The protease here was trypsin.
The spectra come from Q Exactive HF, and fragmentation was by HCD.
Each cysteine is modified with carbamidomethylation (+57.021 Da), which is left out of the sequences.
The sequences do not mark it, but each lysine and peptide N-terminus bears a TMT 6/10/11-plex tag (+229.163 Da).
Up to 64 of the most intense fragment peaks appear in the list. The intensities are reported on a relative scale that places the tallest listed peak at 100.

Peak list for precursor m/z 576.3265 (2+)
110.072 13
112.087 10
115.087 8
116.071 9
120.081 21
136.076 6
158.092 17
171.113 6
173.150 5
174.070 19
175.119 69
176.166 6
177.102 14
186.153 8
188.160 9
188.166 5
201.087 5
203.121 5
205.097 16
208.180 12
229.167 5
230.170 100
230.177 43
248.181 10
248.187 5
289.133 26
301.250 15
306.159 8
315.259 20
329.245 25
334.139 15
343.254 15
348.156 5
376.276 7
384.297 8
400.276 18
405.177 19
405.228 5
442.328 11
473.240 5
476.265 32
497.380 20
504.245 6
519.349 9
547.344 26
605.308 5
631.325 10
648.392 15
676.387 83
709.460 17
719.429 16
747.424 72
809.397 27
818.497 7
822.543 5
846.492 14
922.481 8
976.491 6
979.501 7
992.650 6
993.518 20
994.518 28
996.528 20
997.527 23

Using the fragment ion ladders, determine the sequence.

The uncharged mass of the precursor at m/z 576.3265 (2+) is 1150.638 Da.

From a start of water plus a proton (19.018), the y ions read from the C-terminal end:
y1 175.119: +156.101 = R
y2 306.159: +131.040 = M
y3 405.228: +99.069 = V
y4 476.265: +71.037 = A
y5 605.308: +129.043 = E
y7 809.397: +204.089 = a gap that fits F + G (order open)
MH+ - last y ion: 342.25 = L/I with the terminal +229.16

The b series is read from the N-terminus and starts from a proton (1.007):
b1 343.254: +342.247 = L/I with the terminal +229.16
b2 400.276: +57.022 = G
b3 547.344: +147.068 = F
b4 676.387: +129.043 = E
b5 747.424: +71.037 = A
b6 846.492: +99.068 = V
From the last b ion up to MH+ less water: 287.14 = a gap that fits M + R, or T + W (order open)

Match: IGFEAVMR, calculated mass 1150.637 Da. Telling L from I takes more than these masses.

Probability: 0.99
Peak identities:
immonium R-NH3	112.087
immonium F	120.081
y1-NH3	158.092
internal AV	171.113
y1	175.119
internal GF-CO	177.102
internal EA	201.087
internal GF	205.097
cleaved tag	230.170
y2-NH3	289.133
y2	306.159
a1	315.259
internal GFE	334.139
b1	343.254
internal FEA	348.156
b2	400.276
internal GFEA	405.177
y3	405.228
y4	476.265
a3	519.349
b3	547.344
y5	605.308
a4	648.392
b4	676.387
a5	719.429
b5	747.424
y7	809.397
a6	818.497
b6	846.492